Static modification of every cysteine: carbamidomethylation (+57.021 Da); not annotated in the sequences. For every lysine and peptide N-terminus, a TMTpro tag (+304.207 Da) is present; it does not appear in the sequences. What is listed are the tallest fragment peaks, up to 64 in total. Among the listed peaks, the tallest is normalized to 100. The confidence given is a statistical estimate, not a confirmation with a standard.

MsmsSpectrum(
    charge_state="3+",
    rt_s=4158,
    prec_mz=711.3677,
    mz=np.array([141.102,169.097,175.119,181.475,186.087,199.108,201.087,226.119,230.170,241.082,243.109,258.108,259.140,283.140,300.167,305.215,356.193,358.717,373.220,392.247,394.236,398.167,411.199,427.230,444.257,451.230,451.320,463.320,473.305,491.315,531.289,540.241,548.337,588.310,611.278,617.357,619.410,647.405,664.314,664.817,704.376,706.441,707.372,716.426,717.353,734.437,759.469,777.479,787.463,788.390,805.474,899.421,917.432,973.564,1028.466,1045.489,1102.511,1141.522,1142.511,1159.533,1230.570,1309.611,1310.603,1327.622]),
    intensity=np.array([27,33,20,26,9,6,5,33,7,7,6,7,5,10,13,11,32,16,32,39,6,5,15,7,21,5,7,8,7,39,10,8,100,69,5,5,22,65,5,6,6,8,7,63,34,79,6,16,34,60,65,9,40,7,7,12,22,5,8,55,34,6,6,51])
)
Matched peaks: [(175.12, "y1 +R"), (373.22, "y3 +PT"), (444.26, "y4 +A"), (531.29, "y5 +S"), (588.31, "y6 +G"), (717.35, "y7 +E"), (788.39, "y8 +A"), (917.43, "y9 +E"), (1045.49, "y10 +Q"), (1102.51, "y11 +G"), (1159.53, "y12 +G"), (1230.57, "y13 +A"), (1327.62, "y14 +P"), (664.31, "y14++"), (392.25, "b1 +S"), (491.32, "b2 +V"), (548.34, "b3 +G"), (647.41, "b4 +V"), (734.44, "b5 +S"), (805.47, "b6 +A"), (973.56, "b8 +PA"), (259.14, "y2-NH3"), (356.19, "y3-NH3"), (427.23, "y4-NH3"), (899.42, "y9-H2O"), (1028.47, "y10-NH3"), (1141.52, "y12-H2O"), (1142.51, "y12-NH3"), (1309.61, "y14-H2O"), (1310.60, "y14-NH3"), (473.31, "b2-H2O"), (716.43, "b5-H2O"), (787.46, "b6-H2O"), (463.32, "a2"), (619.41, "a4"), (706.44, "a5"), (777.48, "a6"), (141.10, "int AP-CO"), (169.10, "int AP"), (186.09, "int GQ"), (199.11, "int PT"), (201.09, "int EA"), (226.12, "int PAG"), (243.11, "int GGQ"), (258.11, "int QE"), (283.14, "int PAGG"), (411.20, "int PAGGQ"), (540.24, "int PAGGQE"), (305.22, "tag ion"), (664.82, "y14++ isotope")]
Candidates, best first: {"SVGVSAPAGGQEAEGSAPTR": 0.99}
Modified residues: only the fixed ones; Elemental formula: C82[13C]7H147N25[15N]2O33; Monoisotopic mass: 2131.0830 Da; Error: -0.8 ppm; Intensity explained: 91%; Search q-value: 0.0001; Protein match: Megakaryocyte-associated tyrosine-protein kinase (Matk, P41242); Residues: 482-501; Precursor neutral mass: 2131.081 Da; Order taken from the database: P18-T19

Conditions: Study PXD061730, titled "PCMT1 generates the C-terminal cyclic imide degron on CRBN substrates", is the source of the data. Organisms in this study: Homo sapiens and Mus musculus. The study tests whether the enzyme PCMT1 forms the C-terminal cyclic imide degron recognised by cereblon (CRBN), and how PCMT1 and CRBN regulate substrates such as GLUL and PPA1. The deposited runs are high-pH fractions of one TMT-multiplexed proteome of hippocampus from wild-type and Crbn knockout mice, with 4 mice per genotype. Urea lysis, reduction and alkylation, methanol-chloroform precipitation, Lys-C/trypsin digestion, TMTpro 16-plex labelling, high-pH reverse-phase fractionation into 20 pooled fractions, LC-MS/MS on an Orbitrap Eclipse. Sample details: run type: fraction series; material: hippocampus; tmt channels: wild type and Crbn knockout mice (4 each); fraction: 14. The protein sample was treated with trypsin for digestion. Instrument: Orbitrap Eclipse; fragmentation: HCD.